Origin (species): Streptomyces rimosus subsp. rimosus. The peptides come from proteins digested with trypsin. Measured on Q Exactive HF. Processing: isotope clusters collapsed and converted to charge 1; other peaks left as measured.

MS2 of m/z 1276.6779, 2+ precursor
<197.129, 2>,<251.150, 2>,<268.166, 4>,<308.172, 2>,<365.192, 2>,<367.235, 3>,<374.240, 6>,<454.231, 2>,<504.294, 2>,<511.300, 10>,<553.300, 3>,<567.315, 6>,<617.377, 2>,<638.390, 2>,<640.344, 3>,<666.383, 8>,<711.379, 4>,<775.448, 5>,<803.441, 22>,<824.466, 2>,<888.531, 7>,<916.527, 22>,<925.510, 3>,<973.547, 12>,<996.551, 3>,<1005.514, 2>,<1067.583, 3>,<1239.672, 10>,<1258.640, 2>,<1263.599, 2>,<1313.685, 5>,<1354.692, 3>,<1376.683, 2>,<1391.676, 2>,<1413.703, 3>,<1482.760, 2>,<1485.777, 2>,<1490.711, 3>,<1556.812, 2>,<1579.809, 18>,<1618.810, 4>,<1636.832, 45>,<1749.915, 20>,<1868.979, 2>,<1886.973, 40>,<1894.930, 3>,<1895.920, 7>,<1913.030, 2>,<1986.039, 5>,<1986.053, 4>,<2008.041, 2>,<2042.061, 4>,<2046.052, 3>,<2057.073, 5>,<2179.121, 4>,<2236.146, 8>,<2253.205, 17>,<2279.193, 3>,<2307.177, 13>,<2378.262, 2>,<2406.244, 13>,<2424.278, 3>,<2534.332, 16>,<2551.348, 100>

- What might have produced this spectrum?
  IGEPVAVHLGPGADTAAATLAEHGAVK - 99%

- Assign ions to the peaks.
  1636.832 = y18 | 1886.973 = y20 | 916.527 = b9 | 803.441 = b8 | 1749.915 = y19 | 1579.809 = y17 | 2253.205 = y24 | 2406.244 = b26 | 2307.177 = b25 | 973.547 = b10 | 511.300 = y5 | 1239.672 = y13 | 666.383 = b7 | 2236.146 = b24 | 888.531 = a9 | 374.240 = y4 | 567.315 = b6 | 1986.039 = y21 | 775.448 = a8 | 1313.685 = b14 | 2057.073 = y22 | 711.379 = y7 | 2179.121 = b23 | 1618.810 = y18-H2O | 2042.061 = b22 | 268.166 = internal PVA | 640.344 = y6 | 996.551 = y10 | 925.510 = y9 | 2279.193 = a25 | 367.235 = internal PVAV | 1354.692 = y14 | 1067.583 = y11 | 617.377 = internal PVAVHL | 1482.760 = y16 | 2378.262 = a26 | 1556.812 = b17 | 504.294 = internal PVAVH | 251.150 = internal HL | 638.390 = a7 | 824.466 = y8 | 1868.979 = y20-H2O | 365.192 = internal HGAV | 1485.777 = b16 | 308.172 = internal AVH | 1913.030 = b21 | 197.129 = internal PV

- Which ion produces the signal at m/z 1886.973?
  The annotation at m/z 1886.973 is y20, which stands for the last 20 residues (HLGPGADTAAATLAEHGAVK), charge 1+.